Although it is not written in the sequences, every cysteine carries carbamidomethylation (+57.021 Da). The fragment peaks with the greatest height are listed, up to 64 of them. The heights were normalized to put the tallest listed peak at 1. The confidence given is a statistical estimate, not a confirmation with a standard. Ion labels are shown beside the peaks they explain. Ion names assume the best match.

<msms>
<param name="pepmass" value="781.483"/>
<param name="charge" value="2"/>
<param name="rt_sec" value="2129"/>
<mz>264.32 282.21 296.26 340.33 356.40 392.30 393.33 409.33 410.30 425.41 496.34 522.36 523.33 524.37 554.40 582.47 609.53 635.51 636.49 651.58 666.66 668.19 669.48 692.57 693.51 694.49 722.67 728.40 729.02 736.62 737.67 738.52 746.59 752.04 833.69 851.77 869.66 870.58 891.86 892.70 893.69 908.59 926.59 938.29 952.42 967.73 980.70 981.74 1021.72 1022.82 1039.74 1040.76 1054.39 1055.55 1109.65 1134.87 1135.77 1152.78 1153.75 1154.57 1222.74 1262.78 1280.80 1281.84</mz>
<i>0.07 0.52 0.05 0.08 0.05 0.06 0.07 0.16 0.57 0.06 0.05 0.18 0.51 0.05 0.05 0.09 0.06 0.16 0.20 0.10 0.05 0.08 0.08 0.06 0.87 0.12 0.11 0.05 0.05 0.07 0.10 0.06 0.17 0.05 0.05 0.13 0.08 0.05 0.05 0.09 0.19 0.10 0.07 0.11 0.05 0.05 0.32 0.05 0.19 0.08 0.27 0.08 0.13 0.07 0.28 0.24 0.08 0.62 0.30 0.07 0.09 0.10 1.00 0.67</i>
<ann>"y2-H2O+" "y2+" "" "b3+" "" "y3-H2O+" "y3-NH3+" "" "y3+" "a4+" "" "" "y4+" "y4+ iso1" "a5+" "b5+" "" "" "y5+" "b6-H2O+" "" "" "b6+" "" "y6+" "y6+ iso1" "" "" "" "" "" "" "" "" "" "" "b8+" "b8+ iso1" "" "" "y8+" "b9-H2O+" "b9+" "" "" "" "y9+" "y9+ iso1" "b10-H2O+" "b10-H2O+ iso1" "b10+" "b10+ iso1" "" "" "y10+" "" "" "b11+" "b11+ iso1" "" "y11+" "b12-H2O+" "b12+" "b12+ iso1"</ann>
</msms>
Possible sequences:
#1 LLLLESISGLLQPR(+10.01)	high
Molecular formula: C65[13C]6H126N14[15N]4O20 | Monoisotopic mass: 1560.9478 Da | Bond coverage: 9 of 13 | Protein: Proline-, glutamic acid- and leucine-rich protein 1 (Pelp1, Q9DBD5) | Residues: 35-48 | Organism: Mus musculus | Observed mass: 1560.951 Da | Residues the ladder does not order: I7-S8, P13-R14

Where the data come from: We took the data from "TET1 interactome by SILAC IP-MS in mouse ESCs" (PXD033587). The sample was prepared from Mus musculus. Conditions of this sample: material: embryonic stem cells; silac mix: empty vector IP (light) vs Tet1 FLAG IP (heavy). Digestion was done with trypsin. Instrument: LTQ Orbitrap Velos; fragmentation: CID. MS2 resolution: low (0.5 m/z tolerance).